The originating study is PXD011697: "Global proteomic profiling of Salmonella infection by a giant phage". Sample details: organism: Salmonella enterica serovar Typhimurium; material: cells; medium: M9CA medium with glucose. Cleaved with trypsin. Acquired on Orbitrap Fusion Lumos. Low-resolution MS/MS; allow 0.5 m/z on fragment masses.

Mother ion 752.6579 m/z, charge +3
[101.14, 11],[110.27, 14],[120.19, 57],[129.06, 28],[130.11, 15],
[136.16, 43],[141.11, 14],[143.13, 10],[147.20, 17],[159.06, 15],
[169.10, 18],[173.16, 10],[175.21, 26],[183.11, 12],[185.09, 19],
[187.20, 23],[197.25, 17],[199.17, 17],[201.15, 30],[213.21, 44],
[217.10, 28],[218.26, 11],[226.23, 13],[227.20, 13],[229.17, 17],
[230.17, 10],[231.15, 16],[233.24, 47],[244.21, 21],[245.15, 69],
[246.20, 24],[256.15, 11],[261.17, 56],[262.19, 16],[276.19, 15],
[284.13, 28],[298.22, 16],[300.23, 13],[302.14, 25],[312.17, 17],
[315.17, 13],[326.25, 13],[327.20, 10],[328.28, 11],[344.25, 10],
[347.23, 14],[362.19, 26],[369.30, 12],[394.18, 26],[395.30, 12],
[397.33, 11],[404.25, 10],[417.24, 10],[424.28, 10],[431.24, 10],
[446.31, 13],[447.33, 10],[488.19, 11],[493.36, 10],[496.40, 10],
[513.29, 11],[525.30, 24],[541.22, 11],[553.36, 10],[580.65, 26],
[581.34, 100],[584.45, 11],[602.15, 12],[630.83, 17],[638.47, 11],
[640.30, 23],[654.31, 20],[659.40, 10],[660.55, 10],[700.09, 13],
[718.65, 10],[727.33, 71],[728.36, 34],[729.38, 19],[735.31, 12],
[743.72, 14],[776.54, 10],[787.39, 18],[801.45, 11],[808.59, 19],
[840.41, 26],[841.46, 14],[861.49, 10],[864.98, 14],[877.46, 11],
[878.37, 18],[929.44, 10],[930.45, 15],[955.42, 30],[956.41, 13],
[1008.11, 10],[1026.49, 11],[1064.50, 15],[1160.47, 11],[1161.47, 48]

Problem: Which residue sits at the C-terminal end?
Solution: K, that is, lysine.

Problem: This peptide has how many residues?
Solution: Residue count: 19.

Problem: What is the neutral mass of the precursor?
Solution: Applying (m/z − 1.00728) × 3 yields 2254.952 Da.

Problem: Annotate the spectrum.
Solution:
147.20 y1 +K
362.19 y3 +TN
525.30 y4 +Y
640.30 y5 +D
727.33 y6 +S
840.41 y7 +L
955.42 y8 +D
1026.49 y9 +A
424.28 b3 +IFY
929.44 b7
129.06 y1-18
233.24 a2
261.17 y2 or b2
120.19 Imm-F
136.16 Imm-Y
728.36 y6 M+1
841.46 y7 M+1
956.41 y8 M+1

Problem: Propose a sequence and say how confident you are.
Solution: IFYNDFEADDADLSDYTNK (99%)

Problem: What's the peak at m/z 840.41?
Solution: What appears at m/z 840.41 is y7, namely the last 7 residues (LSDYTNK), charge 1+.

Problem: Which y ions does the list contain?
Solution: y1, y3, y4, y5, y6, y7, y8 and y9.

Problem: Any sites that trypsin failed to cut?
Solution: No, none.

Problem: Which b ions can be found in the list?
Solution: b3 and b7.